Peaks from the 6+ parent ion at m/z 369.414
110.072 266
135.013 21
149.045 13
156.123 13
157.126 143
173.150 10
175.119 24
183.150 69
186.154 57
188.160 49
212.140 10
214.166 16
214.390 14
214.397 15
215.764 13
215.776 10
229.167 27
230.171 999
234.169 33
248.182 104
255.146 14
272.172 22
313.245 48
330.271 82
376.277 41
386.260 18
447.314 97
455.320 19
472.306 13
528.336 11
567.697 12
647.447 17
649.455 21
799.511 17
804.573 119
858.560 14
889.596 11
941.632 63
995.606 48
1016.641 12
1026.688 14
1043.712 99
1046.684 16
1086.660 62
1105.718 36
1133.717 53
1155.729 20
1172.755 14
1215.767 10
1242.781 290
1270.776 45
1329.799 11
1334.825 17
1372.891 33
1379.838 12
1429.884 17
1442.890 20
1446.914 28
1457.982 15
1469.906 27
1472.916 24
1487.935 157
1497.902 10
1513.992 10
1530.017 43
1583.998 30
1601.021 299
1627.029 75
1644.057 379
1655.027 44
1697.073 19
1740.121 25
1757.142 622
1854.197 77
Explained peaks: 175.119 = y1 +R | 272.172 = y2 +P | 1043.712 = y5 +GK(+229.16)K(+229.16) | 1172.755 = y6 +E | 1530.017 = y7 +K(+229.16) | 1644.057 = y8 +N | 1757.142 = y9 +L | 1854.197 = y10 +P | 455.320 = b2 +(+229.16)-KP | 255.146 = y2-NH3 | 1026.688 = y5-NH3 | 1155.729 = y6-NH3 | 1627.029 = y8-NH3 | 1740.121 = y9-NH3 | 330.271 = a1 | 230.171 = tag ion
Top hit: (+229.16)-KPLNK(+229.16)EGK(+229.16)K(+229.16)PR, probability 90%; alternatively K(+229.16)PLNK(+229.16)EGK(+229.16)K(+229.16)PR, probability 10%
Molecular formula: C89[13C]16H183N23[15N]4O23
Source protein: Small ribosomal subunit protein eS6 (RPS6, P62753)
Location: 160-170
Protein's organism: Homo sapiens
Residues the ladder does not order: G7-K9

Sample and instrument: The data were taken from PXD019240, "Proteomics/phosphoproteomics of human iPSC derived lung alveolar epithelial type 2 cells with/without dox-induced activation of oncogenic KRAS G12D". The sample was obtained from Homo sapiens. Experimental condition: strain: iPSC line with NKX2-1 GFP and SFTPC tdTomato reporters; material: iPSC-derived alveolar epithelial type 2 cells; genotype: doxycycline-inducible KRAS G12D in AAVS1; extract: whole proteome; tmt mix: doxycycline vs vehicle. The proteins had been digested by trypsin. MS/MS acquired on Q Exactive HF-X. Note that fragments of known charge are reported as if singly charged.